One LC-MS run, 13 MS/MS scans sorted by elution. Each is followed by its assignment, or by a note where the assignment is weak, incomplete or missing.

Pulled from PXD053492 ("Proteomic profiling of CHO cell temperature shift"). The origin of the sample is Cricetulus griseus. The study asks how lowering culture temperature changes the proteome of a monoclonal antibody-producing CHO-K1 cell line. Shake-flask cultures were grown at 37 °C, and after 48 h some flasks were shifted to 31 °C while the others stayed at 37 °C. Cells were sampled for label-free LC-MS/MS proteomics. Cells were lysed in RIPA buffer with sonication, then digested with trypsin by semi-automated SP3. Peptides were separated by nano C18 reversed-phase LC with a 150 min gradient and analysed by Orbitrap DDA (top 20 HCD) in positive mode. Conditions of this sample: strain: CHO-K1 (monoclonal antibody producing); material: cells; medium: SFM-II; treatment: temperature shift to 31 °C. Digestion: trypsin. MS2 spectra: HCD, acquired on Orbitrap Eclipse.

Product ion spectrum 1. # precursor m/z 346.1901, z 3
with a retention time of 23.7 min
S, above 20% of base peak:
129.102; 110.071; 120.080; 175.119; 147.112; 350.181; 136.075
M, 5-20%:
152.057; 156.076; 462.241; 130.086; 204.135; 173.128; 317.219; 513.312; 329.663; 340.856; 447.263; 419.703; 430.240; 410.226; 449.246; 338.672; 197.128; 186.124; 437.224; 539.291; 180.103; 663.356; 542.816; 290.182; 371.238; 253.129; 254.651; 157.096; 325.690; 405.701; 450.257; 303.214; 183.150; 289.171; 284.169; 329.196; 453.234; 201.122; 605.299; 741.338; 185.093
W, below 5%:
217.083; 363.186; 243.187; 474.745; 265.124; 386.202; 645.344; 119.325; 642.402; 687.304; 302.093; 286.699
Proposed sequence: unassigned

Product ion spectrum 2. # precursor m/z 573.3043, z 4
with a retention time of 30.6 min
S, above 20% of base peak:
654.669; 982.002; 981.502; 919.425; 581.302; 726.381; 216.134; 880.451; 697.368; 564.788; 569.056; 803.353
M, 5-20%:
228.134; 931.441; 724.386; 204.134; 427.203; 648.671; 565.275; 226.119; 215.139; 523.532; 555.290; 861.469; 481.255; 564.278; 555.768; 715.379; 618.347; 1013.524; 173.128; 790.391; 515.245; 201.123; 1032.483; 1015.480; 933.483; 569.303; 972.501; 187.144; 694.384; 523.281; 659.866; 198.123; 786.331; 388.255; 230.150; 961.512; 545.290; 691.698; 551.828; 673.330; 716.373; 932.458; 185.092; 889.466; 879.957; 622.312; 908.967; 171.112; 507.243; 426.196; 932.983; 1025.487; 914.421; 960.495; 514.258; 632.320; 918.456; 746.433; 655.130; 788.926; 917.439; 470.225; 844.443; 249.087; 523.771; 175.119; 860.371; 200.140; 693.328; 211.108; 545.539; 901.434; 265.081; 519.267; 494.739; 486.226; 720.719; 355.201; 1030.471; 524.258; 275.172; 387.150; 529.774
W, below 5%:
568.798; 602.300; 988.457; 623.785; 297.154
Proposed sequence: none found

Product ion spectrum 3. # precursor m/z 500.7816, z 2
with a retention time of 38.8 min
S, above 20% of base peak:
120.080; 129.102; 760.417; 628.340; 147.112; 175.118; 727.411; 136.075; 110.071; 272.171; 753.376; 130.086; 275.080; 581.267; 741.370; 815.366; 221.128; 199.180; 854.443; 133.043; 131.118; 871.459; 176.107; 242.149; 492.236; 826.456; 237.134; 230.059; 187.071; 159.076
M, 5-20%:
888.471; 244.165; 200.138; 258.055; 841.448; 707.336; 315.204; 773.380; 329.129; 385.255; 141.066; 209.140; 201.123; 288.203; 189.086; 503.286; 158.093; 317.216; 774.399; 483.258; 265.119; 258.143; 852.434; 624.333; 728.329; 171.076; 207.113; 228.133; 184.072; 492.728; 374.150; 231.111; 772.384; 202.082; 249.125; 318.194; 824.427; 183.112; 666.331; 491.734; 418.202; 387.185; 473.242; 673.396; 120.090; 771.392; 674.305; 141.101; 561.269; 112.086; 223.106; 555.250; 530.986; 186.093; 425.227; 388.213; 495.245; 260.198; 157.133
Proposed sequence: none found
Part of the spectrum fits: C(+57.02)NVENLPR, 2+, precursor 501.24. Ions: y1 175.118, y2 272.171, b2 275.080, b3 374.150, y3 385.255, y5 628.340, y6 727.411, y7 841.448

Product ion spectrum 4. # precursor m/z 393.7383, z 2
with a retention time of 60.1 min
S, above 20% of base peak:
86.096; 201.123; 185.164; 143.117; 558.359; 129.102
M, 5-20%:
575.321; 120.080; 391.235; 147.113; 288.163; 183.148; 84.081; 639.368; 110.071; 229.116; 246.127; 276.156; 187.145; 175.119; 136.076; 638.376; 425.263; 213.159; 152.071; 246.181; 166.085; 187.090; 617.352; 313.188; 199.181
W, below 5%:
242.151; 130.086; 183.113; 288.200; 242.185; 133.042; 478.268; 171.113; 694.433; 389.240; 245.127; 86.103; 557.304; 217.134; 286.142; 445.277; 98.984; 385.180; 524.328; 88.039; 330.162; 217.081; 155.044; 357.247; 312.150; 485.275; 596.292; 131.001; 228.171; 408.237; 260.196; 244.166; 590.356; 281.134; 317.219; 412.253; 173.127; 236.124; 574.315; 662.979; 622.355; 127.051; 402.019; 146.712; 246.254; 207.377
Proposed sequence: DILQAVK
Chance of being right: 70%
Competing matches: DILAQVK, probability 5%
The evidence is split between these peptides.
Marked peaks (first sequence): {"147.113": "y1", "246.181": "y2", "317.219": "y3", "445.277": "y4", "558.359": "y5", "229.116": "b2", "129.102": "y1-18", "130.086": "y1-17", "228.171": "y2-18", "622.355": "b6-18", "88.039": "a1", "201.123": "a2", "313.188": "int LQA", "412.253": "int LQAV", "84.081": "imm. K-17", "86.096": "imm. L/I"}

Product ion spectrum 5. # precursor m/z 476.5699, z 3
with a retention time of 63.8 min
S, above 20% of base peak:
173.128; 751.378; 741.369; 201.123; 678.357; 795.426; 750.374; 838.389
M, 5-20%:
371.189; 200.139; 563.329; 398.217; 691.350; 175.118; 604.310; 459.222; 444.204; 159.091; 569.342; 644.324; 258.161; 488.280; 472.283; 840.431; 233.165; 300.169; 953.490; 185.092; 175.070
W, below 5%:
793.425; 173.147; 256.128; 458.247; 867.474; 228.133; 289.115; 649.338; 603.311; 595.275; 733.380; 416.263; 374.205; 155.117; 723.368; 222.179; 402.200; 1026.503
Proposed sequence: unassigned

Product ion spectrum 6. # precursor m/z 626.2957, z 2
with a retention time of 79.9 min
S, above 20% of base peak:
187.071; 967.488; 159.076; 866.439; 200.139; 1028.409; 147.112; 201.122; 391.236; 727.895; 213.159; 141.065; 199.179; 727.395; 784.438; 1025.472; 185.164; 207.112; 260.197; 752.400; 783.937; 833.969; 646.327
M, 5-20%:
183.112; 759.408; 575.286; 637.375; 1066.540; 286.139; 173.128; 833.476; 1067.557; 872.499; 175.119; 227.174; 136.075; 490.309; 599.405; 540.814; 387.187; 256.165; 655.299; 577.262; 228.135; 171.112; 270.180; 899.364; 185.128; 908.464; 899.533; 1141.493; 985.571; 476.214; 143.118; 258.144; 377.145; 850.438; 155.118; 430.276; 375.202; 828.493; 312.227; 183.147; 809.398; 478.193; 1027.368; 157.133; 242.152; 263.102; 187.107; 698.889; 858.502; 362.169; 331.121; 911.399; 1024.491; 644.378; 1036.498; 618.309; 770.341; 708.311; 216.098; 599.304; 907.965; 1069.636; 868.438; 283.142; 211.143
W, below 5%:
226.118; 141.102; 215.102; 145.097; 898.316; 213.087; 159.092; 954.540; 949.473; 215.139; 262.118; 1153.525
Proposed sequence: unknown

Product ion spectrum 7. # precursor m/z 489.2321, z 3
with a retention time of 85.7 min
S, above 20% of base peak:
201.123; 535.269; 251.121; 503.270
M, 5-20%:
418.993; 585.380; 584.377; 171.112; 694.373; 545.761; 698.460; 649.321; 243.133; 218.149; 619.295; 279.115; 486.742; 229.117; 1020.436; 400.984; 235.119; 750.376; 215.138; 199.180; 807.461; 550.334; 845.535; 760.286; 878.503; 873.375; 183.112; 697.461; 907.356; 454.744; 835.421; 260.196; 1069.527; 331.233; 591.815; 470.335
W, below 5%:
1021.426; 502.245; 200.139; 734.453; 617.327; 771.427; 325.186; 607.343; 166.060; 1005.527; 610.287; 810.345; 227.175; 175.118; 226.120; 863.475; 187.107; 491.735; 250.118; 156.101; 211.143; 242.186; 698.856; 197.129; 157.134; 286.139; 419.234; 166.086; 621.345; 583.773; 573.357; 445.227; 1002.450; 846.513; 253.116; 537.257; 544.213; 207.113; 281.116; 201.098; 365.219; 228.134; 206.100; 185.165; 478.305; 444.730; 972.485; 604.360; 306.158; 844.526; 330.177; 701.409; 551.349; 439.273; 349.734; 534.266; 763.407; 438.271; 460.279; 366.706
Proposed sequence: unidentified
Part of the spectrum fits: AVDIPHM(+15.99)DIEALK, 3+, precursor 489.92. Ions: b2 171.112, y2 260.196, b3 286.139, y3 331.233, y4 460.279, y5 573.357, y7 835.421, y8 972.485

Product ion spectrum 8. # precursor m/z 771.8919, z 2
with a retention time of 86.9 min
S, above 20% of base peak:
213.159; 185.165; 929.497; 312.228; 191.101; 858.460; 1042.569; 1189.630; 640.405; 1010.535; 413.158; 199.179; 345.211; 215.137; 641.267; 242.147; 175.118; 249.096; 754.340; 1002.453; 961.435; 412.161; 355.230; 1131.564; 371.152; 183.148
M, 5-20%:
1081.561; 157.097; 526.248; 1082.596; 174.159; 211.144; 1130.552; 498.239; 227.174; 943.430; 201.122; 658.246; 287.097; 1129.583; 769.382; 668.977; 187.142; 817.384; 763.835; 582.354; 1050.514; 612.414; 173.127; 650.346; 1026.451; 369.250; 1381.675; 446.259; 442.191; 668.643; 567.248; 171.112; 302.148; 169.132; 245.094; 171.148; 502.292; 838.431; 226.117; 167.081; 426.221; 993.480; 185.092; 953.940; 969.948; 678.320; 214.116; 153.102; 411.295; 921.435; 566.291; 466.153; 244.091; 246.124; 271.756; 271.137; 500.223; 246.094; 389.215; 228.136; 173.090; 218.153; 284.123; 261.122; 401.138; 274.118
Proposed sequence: no peptide assigned

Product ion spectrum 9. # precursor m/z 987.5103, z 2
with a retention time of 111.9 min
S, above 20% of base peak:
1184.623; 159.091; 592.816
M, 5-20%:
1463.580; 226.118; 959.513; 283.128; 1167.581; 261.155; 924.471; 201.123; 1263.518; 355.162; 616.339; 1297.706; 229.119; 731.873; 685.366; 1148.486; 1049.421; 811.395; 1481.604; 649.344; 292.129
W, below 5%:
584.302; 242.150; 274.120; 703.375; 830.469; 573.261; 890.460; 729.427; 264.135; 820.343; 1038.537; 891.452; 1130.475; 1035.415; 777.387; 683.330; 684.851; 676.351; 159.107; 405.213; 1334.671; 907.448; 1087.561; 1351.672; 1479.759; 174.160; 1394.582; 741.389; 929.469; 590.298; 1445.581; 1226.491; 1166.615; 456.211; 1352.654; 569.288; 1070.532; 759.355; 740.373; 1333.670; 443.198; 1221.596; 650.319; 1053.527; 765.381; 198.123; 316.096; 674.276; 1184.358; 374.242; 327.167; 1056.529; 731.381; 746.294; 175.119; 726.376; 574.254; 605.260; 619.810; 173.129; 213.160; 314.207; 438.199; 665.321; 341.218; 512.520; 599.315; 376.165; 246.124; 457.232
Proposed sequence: no confident match

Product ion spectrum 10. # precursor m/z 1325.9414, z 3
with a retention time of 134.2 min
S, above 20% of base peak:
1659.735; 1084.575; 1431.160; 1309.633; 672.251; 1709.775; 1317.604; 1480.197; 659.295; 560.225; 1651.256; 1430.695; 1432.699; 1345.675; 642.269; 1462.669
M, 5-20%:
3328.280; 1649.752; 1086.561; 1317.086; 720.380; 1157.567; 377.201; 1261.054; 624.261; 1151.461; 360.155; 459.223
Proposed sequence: no reliable match

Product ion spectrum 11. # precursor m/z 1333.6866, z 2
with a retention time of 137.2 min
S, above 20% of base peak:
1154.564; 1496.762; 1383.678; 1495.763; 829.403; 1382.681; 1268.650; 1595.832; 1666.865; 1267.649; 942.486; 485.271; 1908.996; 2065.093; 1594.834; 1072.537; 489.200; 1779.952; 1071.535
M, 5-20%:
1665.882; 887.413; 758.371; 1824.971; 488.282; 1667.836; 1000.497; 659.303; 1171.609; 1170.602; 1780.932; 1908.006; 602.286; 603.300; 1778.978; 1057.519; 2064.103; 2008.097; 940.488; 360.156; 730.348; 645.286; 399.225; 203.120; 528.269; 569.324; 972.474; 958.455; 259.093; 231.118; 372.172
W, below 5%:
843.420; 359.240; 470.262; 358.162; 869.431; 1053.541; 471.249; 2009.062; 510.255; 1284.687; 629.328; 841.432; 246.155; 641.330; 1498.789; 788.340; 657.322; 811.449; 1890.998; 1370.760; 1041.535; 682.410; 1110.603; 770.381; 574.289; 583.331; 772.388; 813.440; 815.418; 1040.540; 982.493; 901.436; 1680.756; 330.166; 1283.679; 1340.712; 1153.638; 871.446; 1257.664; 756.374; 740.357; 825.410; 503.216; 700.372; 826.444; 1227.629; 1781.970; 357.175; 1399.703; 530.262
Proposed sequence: no peptide assigned
Part of the spectrum fits: MVEEIGVELAVLDLPDLPEDELAR, 2+, precursor 1333.19. Ions: b2 231.118, y2 246.155, y3 359.240, b3 360.156, y4 488.282, b4 489.200, b5 602.286, b6 659.303, b7 758.371, y7 829.403, b8 887.413, y8 942.486, b9 1000.497, y9 1057.519, b10 1071.535, y10 1154.564, b11 1170.602, y11 1267.649, y12 1382.681, y13 1495.763, y14 1594.834, y17 1908.006

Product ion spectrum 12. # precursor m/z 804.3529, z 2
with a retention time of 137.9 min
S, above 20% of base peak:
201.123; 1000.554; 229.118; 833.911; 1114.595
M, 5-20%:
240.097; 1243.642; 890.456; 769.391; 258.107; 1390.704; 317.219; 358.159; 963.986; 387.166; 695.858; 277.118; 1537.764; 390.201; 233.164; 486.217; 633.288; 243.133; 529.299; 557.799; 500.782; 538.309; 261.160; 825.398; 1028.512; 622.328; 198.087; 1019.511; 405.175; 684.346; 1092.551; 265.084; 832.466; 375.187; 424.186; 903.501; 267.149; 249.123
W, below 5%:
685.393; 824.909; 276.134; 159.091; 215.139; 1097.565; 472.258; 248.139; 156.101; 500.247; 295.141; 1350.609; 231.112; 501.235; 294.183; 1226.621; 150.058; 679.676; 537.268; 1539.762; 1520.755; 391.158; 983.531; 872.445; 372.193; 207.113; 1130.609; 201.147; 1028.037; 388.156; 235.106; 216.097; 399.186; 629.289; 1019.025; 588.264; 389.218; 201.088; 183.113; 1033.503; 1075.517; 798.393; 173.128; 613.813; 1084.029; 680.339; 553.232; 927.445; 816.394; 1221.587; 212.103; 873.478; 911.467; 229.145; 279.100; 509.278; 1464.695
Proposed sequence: no reliable match
Part of the spectrum fits: DIEQFIEFFENPAFRPDGLK, 3+, precursor 804.72. Ions: b2 229.118, y3 317.219, b3 358.159, b4 486.217, y5 529.299, b5 633.288, y7 832.466, y8 903.501, y9 1000.554, y10 1114.595, y11 1243.642, y12 1390.704

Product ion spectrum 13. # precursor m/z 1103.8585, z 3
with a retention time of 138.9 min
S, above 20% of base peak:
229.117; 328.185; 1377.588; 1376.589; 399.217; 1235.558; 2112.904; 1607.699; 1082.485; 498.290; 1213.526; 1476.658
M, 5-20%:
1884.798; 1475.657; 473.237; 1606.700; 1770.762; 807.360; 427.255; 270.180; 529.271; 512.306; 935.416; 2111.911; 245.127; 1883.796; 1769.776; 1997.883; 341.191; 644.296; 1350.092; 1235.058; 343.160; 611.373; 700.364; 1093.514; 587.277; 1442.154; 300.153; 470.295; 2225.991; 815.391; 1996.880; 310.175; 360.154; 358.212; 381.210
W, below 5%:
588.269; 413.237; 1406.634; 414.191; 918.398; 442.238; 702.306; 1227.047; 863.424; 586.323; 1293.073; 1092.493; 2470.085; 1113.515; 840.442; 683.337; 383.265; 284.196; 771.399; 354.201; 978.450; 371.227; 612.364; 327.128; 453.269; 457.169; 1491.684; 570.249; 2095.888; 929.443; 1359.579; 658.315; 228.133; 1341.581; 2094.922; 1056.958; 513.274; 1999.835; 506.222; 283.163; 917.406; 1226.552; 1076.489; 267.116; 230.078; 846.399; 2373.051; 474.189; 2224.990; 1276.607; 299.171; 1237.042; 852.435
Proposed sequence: no reliable match